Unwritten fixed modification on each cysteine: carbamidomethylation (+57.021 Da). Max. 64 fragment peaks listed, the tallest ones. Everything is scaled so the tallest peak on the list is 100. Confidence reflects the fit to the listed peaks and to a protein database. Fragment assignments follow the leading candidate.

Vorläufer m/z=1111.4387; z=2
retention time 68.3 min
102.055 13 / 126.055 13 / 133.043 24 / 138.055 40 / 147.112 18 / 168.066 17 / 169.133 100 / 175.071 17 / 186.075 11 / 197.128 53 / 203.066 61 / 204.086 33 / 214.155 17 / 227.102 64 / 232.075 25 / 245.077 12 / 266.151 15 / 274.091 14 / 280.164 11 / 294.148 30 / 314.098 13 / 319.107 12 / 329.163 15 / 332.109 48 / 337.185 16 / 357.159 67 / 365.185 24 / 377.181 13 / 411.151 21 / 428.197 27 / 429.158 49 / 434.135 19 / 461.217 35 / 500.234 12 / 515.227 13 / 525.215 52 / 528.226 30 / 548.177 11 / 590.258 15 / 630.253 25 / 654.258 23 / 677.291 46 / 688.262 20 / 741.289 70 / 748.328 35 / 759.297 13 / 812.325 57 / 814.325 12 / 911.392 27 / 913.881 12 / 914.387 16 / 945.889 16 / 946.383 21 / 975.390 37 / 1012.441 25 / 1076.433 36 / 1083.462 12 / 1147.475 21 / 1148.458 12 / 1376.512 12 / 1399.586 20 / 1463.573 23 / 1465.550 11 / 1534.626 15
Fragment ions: 147.112 [y1+ +K], 294.148 [y2+ +M[Oxidation]], 365.185 [y3+ +A], 525.215 [y4+ +C], 654.258 [y5+ +E], 741.289 [y6+ +S], 812.325 [y7+ +A], 975.390 [y8+ +Y], 1076.433 [y9+ +T], 1147.475 [y10+ +A], 1463.573 [y13+ +SDN], 1534.626 [y14+ +A], 945.889 [y17++ +PVC], 203.066 [b2+ +SD], 332.109 [b3+ +E], 429.158 [b4+ +P], 528.226 [b5+ +V], 688.262 [b6+ +C], 759.297 [b7+ +A], 461.217 [y4-CH4SO+], 590.258 [y5-CH4SO+], 677.291 [y6-CH4SO+], 748.328 [y7-CH4SO+], 911.392 [y8-CH4SO+], 1012.441 [y9-CH4SO+], 1399.586 [y13-CH4SO+], 913.881 [y17-CH4SO++], 314.098 [b3-H2O+], 411.151 [b4-H2O+], 175.071 [a2+], 500.234 [a5+], 169.133 [internal-PV-CO], 197.128 [internal-PV], 227.102 [internal-EP], 232.075 [internal-CA], 245.077 [internal-DE], 319.107 [internal-CAS], 357.159 [internal-PVC], 428.197 [internal-PVCA], 434.135 [internal-CASD], 515.227 [internal-PVCAS], 630.253 [internal-PVCASD], 102.055 [Imm-E], 133.043 [Imm-C(cam)], 914.387 [y17-CH4SO++ M+1], 946.383 [y17++ M+1]
Match: SDEPVCASDNATYASECAM[Oxidation]K
P(correct): 0.99
Could also be: none
Theoretical neutral mass: 2220.8609 Da
Stretches of unproven order: S1-D2, S8-N10

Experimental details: Source species: Homo sapiens. Proteolytic enzyme: trypsin. Precursor fragmentation: HCD.